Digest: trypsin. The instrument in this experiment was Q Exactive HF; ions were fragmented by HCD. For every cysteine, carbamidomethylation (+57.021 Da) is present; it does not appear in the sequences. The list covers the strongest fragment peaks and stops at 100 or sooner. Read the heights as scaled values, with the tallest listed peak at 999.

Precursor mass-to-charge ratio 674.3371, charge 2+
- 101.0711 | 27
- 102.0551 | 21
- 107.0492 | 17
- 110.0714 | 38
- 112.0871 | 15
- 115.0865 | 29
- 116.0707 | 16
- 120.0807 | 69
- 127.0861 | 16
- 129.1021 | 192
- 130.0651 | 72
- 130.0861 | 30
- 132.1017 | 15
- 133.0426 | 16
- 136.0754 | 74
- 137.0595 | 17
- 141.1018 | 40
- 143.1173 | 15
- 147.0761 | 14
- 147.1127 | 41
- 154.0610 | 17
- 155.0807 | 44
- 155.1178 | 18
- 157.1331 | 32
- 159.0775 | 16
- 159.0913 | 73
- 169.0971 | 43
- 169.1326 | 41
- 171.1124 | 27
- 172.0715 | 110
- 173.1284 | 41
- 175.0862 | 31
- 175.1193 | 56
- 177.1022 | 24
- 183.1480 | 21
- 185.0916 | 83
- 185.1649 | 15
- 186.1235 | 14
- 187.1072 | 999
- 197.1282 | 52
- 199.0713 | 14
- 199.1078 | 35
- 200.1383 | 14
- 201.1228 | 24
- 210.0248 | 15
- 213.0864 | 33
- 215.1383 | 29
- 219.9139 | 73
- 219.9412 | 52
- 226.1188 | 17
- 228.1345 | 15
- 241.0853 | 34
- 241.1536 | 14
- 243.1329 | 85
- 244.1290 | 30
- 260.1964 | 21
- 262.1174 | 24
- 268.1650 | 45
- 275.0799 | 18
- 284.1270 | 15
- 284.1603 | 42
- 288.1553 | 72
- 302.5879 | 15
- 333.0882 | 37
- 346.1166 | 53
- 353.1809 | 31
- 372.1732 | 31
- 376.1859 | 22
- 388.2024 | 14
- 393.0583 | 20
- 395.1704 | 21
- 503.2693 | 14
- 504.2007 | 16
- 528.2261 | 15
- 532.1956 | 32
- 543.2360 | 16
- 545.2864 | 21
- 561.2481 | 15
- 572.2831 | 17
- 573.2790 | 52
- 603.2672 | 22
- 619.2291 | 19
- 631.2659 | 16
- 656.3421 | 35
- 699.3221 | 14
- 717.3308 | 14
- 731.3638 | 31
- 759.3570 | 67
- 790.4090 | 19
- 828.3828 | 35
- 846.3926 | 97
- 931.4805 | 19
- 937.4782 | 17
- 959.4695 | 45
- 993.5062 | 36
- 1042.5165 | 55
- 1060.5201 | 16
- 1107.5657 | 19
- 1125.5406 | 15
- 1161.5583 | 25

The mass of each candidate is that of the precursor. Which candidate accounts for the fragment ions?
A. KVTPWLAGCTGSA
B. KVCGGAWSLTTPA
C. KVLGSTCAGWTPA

The answer is KVCGGAWSLTTPA, option B. Match counts for b and y ions: 0 for A, 9 for B and 4 for C.

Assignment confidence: 0.99
Fragment ions: 133.0426 = imm. C(cam), 159.0913 = imm. W, 169.0971 = y2-H2O, 187.1072 = y2, 275.0799 = int(CGG), 288.1553 = y3, 346.1166 = int(CGGA), 388.2024 = b3, 545.2864 = a6, 572.2831 = b11-H2O^2, 573.2790 = b6, 731.3638 = a7, 759.3570 = b7, 828.3828 = b8-H2O, 846.3926 = b8, 931.4805 = a9, 959.4695 = b9, 1042.5165 = b10-H2O, 1060.5201 = b10, 1161.5583 = b11